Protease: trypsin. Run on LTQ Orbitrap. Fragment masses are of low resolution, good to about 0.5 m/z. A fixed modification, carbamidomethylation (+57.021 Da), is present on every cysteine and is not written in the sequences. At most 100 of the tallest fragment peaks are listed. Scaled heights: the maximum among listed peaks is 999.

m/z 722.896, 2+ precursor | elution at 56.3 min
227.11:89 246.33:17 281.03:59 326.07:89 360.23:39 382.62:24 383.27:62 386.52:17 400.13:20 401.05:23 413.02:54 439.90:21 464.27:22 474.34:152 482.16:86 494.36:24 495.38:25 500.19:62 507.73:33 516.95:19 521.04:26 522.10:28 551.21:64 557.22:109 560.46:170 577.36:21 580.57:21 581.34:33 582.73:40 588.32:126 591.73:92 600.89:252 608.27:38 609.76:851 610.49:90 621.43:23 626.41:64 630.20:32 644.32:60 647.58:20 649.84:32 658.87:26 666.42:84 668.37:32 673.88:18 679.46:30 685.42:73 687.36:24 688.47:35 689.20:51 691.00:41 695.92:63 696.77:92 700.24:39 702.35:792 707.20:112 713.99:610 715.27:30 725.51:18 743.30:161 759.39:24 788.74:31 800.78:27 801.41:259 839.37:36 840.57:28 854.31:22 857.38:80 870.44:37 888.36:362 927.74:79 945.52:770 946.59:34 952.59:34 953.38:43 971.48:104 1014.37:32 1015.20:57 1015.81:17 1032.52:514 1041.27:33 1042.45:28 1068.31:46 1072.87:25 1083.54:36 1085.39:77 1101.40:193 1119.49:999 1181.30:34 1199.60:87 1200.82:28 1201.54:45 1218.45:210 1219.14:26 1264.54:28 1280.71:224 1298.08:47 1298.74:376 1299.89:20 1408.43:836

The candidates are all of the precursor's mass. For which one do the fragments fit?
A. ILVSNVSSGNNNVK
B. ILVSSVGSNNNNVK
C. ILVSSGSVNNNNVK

(C)
Matched b and y ions per candidate: 21 for A, 23 for B and 28 for C.

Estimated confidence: highly likely
Marked peaks:
- b2, 227.11
- b3, 326.07
- y3, 360.23
- y4, 474.34
- b5-H2O, 482.16
- b5, 500.19
- b6, 557.22
- y11^2, 560.46
- y5, 588.32
- y12-H2O^2, 600.89
- y12^2, 609.76
- b7-H2O, 626.41
- b7, 644.32
- y13^2, 666.42
- y6, 702.35
- parent-H2O^2, 713.99
- b8, 743.30
- y7, 801.41
- b9-H2O, 839.37
- b9, 857.38
- y8-H2O, 870.44
- y8, 888.36
- y9, 945.52
- y9 isotope, 946.59
- b10-H2O, 953.38
- b10, 971.48
- y10-H2O, 1014.37
- y10, 1032.52
- b11, 1085.39
- y11-H2O, 1101.40
- y11, 1119.49
- b12, 1199.60
- y12-NH3, 1201.54
- y12, 1218.45
- b13-H2O, 1280.71
- b13, 1298.74
- b13 isotope, 1299.89